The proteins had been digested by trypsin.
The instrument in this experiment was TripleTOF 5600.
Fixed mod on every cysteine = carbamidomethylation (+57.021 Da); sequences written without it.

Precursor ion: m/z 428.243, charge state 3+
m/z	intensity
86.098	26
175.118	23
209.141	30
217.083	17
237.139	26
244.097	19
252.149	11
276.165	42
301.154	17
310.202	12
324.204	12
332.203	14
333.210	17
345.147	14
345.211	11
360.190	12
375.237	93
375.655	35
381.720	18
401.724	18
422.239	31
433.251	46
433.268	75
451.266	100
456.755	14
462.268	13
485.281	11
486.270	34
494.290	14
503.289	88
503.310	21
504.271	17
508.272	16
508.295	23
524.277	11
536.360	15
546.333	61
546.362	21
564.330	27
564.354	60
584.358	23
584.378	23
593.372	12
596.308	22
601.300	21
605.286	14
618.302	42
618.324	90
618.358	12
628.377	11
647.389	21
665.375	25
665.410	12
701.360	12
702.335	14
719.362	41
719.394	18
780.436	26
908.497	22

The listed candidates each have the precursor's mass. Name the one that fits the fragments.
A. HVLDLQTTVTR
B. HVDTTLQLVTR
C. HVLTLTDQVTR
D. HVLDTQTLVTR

Select C (HVLTLTDQVTR).

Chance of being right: 0.99
Interpreted peaks:
- y1, 175.12
- y2, 276.17
- y3, 375.24
- y4, 503.29
- y4 2+, 252.15
- y5, 618.32
- y6, 719.36
- y6 2+, 360.19
- b2, 237.14
- b4, 451.27
- b5, 564.35
- b6, 665.41
- b6 2+, 333.21
- b7, 780.44
- b8, 908.50
- b9 2+, 504.27
- y4-H2O, 485.28
- y4-NH3, 486.27
- y5-NH3, 601.30
- y5-NH3 2+, 301.15
- y6-H2O, 701.36
- y6-NH3, 702.34
- y10-H2O 2+, 564.33
- b3-H2O, 332.20
- b4-H2O, 433.25
- b5-H2O, 546.33
- b6-H2O, 647.39
- b6-H2O 2+, 324.20
- b7-H2O 2+, 381.72
- a2, 209.14
- a5, 536.36
- p-H2O 3+, 422.24
- int. TD, 217.08
- int. DQ, 244.10
- immonium L/I, 86.10